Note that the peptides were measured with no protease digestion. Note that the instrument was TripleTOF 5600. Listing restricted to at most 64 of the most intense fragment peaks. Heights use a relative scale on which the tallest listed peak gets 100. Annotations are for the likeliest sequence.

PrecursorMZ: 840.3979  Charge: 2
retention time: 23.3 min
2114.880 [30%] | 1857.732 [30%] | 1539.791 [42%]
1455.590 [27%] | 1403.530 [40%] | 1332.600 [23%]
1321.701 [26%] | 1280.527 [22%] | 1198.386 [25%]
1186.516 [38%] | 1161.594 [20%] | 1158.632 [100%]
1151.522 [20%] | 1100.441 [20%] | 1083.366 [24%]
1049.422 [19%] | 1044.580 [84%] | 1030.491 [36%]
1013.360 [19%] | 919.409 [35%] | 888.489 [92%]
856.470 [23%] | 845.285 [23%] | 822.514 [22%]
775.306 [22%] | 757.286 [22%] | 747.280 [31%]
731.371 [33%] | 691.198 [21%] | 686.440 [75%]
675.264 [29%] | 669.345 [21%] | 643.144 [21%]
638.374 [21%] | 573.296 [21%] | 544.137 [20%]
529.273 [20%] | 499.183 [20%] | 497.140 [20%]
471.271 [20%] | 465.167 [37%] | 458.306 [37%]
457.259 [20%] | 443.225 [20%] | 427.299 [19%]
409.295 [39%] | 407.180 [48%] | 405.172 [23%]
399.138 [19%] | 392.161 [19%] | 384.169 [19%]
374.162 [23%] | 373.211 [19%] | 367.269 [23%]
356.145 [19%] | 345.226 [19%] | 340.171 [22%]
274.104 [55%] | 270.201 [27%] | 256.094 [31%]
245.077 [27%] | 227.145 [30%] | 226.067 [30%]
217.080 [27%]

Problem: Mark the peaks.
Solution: y(3) +RVA (345.226), y(4) +L (458.306), y(6) +VE (686.440), y(8) +SD (888.489), y(10) +GV (1044.580), y(11) +N (1158.632), y(12) +Y (1321.701), b(2) +DE (245.077), b(6)-H2O (675.264), b(7)-NH3 (775.306), a(2) (217.080), internal-NYN (392.161)

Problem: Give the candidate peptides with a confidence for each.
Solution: {"DENYNGVSDVELRVA": "confident, 99%"}

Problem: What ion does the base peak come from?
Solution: The signal at m/z 1158.632 is annotated y(11): the last 11 residues (NGVSDVELRVA), charge 1+.

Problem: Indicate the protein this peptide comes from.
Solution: Sorting nexin-27 (SNX27, Q96L92), residues 266 to 280.

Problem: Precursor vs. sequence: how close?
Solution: We calculate m/z 840.3972, so the error is +0.8 ppm.

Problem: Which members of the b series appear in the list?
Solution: b2.